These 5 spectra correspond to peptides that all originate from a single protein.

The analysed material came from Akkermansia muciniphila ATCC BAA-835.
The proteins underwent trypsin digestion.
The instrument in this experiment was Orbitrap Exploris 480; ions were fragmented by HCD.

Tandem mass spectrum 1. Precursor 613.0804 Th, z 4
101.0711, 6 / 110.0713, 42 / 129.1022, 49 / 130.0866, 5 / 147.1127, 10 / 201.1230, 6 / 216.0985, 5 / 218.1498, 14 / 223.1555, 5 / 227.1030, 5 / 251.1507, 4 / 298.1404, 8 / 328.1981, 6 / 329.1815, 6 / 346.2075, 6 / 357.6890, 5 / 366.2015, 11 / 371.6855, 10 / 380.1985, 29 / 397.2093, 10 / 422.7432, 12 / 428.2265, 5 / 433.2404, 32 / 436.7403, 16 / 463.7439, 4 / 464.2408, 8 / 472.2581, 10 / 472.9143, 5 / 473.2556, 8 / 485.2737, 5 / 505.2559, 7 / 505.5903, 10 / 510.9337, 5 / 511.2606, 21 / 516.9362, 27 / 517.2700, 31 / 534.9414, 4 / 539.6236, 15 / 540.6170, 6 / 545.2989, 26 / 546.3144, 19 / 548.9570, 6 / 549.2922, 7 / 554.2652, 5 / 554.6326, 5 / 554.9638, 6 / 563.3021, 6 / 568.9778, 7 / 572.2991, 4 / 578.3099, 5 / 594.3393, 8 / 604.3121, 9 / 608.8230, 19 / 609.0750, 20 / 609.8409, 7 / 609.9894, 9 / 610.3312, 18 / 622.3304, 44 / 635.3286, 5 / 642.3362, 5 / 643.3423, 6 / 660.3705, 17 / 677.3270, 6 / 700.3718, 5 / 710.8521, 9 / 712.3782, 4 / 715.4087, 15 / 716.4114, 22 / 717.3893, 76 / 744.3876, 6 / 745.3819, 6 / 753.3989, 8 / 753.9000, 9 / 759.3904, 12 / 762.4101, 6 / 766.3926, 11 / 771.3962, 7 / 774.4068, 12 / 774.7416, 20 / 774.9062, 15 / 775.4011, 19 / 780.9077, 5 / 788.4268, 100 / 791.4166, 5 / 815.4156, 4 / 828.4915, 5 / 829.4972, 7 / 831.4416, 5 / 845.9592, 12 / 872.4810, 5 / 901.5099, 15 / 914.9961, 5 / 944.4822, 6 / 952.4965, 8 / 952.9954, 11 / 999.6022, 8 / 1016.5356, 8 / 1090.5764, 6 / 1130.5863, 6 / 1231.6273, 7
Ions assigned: y1 at 147.11, y2 at 218.15, y3 at 346.21, y4 at 433.24, y6 at 660.37, y7 at 717.39, y8 at 788.43, y9 at 901.51, y10 at 1016.54, y11 at 1130.59, y12 at 1231.63, y14²⁺ at 753.90, y16²⁺ at 845.96, y17³⁺ at 609.99, y20³⁺ at 712.38, y22³⁺ at 774.41, b5 at 485.27, b6 at 622.33, b7 at 759.39, b7²⁺ at 380.20, b8 at 872.48, b8²⁺ at 436.74, b9²⁺ at 472.26, b10 at 1090.58, b11²⁺ at 609.84, b14²⁺ at 774.91, b14³⁺ at 516.94, b15²⁺ at 831.44, b15³⁺ at 554.63, b16³⁺ at 578.31, b18²⁺ at 952.50, b18³⁺ at 635.33, y1-H2O at 129.10, y1-NH3 at 130.09, y2-NH3 at 201.12, y3-H2O at 328.20, y3-NH3 at 329.18, y6-NH3 at 643.34, y8-NH3 at 771.40, y14-NH3²⁺ at 745.38, y15-NH3²⁺ at 780.91, b3-NH3 at 298.14, b7-NH3²⁺ at 371.69, b8-NH3²⁺ at 428.23, b9-NH3²⁺ at 463.74, b14-NH3²⁺ at 766.39, a6 at 594.34, precursor-NH3⁴⁺ at 608.82, TN internal at 216.10, IH-CO internal at 223.16, IH internal at 251.15, immonium Q at 101.07, immonium H at 110.07, b14³⁺+i at 517.27, b15³⁺+i at 554.96, precursor-NH3⁴⁺+i at 609.08, y22³⁺+i at 774.74, b14²⁺+i at 775.40, b18²⁺+i at 953.00
Interpretation: KGEGIHHIAFKTNDIAGNISQAK (99%)

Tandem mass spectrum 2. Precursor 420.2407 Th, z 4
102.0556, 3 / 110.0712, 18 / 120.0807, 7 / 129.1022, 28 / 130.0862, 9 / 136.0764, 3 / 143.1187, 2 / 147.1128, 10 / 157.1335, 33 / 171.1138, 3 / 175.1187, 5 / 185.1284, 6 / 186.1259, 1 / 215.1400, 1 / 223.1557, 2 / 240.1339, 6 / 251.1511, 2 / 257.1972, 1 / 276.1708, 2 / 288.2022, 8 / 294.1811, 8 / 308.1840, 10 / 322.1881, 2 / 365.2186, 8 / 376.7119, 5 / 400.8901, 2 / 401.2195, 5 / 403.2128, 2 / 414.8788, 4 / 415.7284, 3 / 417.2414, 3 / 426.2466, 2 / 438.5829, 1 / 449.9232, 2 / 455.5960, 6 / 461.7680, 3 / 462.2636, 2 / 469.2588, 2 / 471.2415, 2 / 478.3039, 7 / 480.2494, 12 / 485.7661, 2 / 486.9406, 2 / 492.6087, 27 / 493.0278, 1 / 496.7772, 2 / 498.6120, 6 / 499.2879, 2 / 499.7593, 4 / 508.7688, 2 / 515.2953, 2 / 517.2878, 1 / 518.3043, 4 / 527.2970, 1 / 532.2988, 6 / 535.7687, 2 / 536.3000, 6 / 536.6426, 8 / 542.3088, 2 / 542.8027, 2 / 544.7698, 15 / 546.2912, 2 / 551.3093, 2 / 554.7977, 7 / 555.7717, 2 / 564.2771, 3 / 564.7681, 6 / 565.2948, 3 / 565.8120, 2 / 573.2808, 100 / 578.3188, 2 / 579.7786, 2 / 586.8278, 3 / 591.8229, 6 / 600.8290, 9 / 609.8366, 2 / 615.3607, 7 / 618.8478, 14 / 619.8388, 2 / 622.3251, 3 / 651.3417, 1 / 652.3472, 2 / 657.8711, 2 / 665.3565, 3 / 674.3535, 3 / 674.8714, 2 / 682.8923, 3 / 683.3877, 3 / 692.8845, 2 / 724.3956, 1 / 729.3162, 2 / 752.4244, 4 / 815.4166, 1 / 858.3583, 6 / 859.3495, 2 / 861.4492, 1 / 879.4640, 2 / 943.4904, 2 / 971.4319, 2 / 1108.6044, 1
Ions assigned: y1 at 147.11, y2 at 294.18, y3 at 365.22, y4 at 478.30, y5 at 615.36, y5²⁺ at 308.18, y6 at 752.42, y6²⁺ at 376.71, y8²⁺ at 461.77, y10²⁺ at 554.80, y11²⁺ at 618.85, y12²⁺ at 682.89, y12³⁺ at 455.60, y13³⁺ at 498.61, y14³⁺ at 536.30, b2 at 185.13, b10²⁺ at 532.30, b11²⁺ at 600.83, b11³⁺ at 400.89, b12³⁺ at 438.58, b13²⁺ at 692.88, b13³⁺ at 462.26, y1-H2O at 129.10, y1-NH3 at 130.09, y2-H2O at 276.17, y9-H2O²⁺ at 517.29, y10-NH3²⁺ at 546.29, y11-H2O²⁺ at 609.84, b11-H2O²⁺ at 591.82, a2 at 157.13, HIA internal at 322.19, HIAF internal at 469.26, immonium E at 102.06, immonium H at 110.07, immonium F at 120.08, y12²⁺+i at 683.39
Interpretation: AIEKKGEGIHHIAFK (99%)

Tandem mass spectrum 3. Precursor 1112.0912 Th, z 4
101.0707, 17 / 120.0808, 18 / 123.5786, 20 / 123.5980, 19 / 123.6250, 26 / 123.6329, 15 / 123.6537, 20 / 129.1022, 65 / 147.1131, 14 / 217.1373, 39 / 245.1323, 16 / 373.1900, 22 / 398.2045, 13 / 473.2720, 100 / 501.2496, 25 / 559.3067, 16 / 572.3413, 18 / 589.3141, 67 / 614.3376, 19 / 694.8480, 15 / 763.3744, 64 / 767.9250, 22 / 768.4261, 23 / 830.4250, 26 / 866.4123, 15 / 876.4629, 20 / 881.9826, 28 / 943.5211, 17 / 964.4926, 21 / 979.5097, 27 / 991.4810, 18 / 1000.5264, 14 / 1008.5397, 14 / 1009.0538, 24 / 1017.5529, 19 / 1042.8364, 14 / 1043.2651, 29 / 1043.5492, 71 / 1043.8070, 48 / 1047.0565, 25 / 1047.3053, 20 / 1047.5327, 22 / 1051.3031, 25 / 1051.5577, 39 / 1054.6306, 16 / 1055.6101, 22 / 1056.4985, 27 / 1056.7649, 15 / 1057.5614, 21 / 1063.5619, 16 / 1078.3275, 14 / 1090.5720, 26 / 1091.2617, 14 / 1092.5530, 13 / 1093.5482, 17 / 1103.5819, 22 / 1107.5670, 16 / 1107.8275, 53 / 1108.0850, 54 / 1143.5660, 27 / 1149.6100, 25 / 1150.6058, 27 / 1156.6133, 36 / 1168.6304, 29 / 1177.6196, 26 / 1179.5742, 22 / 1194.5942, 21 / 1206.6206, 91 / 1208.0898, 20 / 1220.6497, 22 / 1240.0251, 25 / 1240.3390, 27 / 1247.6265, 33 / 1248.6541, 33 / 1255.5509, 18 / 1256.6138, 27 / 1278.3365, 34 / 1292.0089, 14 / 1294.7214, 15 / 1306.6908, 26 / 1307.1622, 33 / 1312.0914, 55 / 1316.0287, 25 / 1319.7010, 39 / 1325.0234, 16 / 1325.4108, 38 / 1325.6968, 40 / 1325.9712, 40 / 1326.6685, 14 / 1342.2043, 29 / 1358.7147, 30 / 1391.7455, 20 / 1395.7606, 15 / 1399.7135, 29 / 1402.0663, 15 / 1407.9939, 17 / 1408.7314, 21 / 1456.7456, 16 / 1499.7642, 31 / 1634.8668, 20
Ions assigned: y1 at 147.11, y4 at 473.27, y5 at 572.34, y7 at 830.43, y8 at 943.52, y10 at 1177.62, y10²⁺ at 589.31, y21²⁺ at 1206.62, y23²⁺ at 1306.69, y24²⁺ at 1342.20, y25²⁺ at 1399.71, y27²⁺ at 1499.76, b2 at 245.13, b3 at 373.19, b4 at 501.25, b5 at 614.34, b7 at 866.41, b8 at 979.51, b10 at 1149.61, b11 at 1220.65, b12 at 1319.70, b14²⁺ at 767.93, b16²⁺ at 881.98, b19²⁺ at 1017.55, b30²⁺ at 1634.87, b35³⁺ at 1292.01, b36³⁺ at 1325.02, y1-H2O at 129.10, y9-NH3 at 1063.56, y22-NH3²⁺ at 1247.63, b19-H2O²⁺ at 1008.54, b19-NH3²⁺ at 1009.05, b20-NH3²⁺ at 1057.56, a2 at 217.14, precursor-H2O⁴⁺ at 1107.57, precursor-NH3⁴⁺ at 1107.83, immonium Q at 101.07, b14²⁺+i at 768.43, precursor-NH3⁴⁺+i at 1108.09, b10+i at 1150.61
Interpretation: MIQQIDHIGIAVKSLDATVPYYRDALGLGEPHIEEVPTQK (99%)

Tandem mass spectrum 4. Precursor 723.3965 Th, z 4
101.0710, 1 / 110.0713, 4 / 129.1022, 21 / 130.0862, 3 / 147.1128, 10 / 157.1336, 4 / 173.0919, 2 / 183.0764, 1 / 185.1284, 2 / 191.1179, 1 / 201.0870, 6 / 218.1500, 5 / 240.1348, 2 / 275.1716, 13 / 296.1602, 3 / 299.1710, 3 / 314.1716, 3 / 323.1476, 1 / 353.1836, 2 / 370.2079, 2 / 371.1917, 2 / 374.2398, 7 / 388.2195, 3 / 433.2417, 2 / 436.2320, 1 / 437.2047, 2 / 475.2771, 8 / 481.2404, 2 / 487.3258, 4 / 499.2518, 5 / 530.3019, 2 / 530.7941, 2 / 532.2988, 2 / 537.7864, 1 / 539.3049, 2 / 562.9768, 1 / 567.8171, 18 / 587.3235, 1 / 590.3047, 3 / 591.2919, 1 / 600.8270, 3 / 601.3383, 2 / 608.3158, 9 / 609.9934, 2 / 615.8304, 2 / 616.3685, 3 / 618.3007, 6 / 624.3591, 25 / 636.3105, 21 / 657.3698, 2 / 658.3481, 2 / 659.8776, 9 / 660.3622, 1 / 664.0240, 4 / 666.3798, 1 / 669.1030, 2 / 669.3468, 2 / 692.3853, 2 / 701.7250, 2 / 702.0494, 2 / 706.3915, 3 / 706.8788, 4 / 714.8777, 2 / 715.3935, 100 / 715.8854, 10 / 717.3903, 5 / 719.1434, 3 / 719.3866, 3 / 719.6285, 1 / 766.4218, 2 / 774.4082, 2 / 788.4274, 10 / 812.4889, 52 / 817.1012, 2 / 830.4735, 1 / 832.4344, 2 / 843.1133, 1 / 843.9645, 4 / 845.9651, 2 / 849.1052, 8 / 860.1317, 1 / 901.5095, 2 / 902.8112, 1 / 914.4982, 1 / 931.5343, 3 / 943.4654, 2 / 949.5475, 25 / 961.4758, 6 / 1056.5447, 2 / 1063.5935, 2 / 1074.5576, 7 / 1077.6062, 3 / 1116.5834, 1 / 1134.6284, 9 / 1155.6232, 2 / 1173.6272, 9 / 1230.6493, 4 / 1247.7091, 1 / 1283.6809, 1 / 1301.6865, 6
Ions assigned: y1 at 147.11, y2 at 218.15, y4 at 433.24, y6 at 660.36, y7 at 717.39, y8 at 788.43, y9 at 901.51, y16²⁺ at 845.97, y17²⁺ at 914.50, y17³⁺ at 609.99, y22³⁺ at 774.41, y23³⁺ at 817.10, y25³⁺ at 902.81, b2 at 185.13, b3 at 314.17, b10 at 1063.59, b10²⁺ at 532.30, b11²⁺ at 600.83, b12²⁺ at 657.37, b14²⁺ at 766.42, b15²⁺ at 830.47, b18³⁺ at 664.02, b19³⁺ at 701.73, y1-H2O at 129.10, y1-NH3 at 130.09, b3-H2O at 296.16, b7-NH3²⁺ at 370.21, a2 at 157.13, precursor-NH3⁴⁺ at 719.14, immonium Q at 101.07, immonium H at 110.07
Interpretation: AIEKKGEGIHHIAFKTNDIAGNISQAK (99%)

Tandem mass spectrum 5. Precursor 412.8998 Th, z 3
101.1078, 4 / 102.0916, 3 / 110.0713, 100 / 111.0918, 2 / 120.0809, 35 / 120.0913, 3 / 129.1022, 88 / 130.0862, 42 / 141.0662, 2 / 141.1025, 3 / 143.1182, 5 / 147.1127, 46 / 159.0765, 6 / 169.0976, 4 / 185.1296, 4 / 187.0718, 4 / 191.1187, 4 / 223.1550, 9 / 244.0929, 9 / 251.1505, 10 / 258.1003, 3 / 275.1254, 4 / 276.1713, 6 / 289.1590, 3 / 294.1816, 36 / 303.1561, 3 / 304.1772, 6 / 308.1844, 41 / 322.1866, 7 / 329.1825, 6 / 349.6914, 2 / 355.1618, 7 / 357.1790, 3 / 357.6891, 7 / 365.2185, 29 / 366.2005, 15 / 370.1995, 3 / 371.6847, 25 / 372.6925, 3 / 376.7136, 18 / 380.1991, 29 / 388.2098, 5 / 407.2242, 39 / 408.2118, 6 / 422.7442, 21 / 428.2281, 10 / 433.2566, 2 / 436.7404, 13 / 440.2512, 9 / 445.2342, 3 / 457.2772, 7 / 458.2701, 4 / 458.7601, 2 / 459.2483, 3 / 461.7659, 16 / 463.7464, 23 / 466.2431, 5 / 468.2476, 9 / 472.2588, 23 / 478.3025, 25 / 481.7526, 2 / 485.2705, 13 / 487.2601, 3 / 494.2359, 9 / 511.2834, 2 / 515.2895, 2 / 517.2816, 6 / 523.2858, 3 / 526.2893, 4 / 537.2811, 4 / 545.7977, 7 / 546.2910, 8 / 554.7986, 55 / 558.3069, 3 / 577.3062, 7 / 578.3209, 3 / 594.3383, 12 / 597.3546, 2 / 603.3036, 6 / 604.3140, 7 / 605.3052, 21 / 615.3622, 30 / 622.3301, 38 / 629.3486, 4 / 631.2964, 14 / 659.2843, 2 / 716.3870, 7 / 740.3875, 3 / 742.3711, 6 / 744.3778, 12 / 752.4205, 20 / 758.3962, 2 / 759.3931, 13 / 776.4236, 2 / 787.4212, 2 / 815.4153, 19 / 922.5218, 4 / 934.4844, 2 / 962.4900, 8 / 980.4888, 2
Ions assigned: y1 at 147.11, y2 at 294.18, y3 at 365.22, y4 at 478.30, y5 at 615.36, y5²⁺ at 308.18, y6 at 752.42, y6²⁺ at 376.71, y7²⁺ at 433.26, y8 at 922.52, y8²⁺ at 461.77, y9²⁺ at 526.29, y10²⁺ at 554.80, y10³⁺ at 370.20, b5 at 485.27, b6 at 622.33, b7 at 759.39, b7²⁺ at 380.20, b8²⁺ at 436.74, b9²⁺ at 472.26, b10²⁺ at 545.80, y1-H2O at 129.10, y1-NH3 at 130.09, y2-H2O at 276.17, y9-H2O²⁺ at 517.28, y10-NH3²⁺ at 546.29, b2-NH3 at 169.10, b4-NH3 at 355.16, b5-NH3 at 468.25, b6-H2O at 604.31, b6-NH3 at 605.31, b6-NH3²⁺ at 303.16, b7-NH3²⁺ at 371.68, b8-NH3²⁺ at 428.23, b9-NH3²⁺ at 463.75, b10-NH3²⁺ at 537.28, a1 at 101.11, a5 at 457.28, a6 at 594.34, precursor-NH3³⁺ at 407.22, GE-CO internal at 159.08, IA internal at 185.13, GE internal at 187.07, IH-CO internal at 223.16, GEG internal at 244.09, IH internal at 251.15, HH internal at 275.13, HIA internal at 322.19, GEGI internal at 357.18, IHH internal at 388.21, GIHH internal at 445.23, HHIA internal at 459.25, immonium H at 110.07, immonium F at 120.08
Interpretation: KGEGIHHIAFK (99%)

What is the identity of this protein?
Methylmalonyl-CoA epimerase (Amuc_0200, B2UM95).

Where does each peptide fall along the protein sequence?
MIQQIDHIGIAVKSLDATVPYYRDALGLGEPHIEEVPTQK (1-40), AIEKKGEGIHHIAFK (68-82), AIEKKGEGIHHIAFKTNDIAGNISQAK (68-94), KGEGIHHIAFK (72-82), KGEGIHHIAFKTNDIAGNISQAK (72-94).

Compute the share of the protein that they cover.
Covered: 67 of 140 residues = 48%.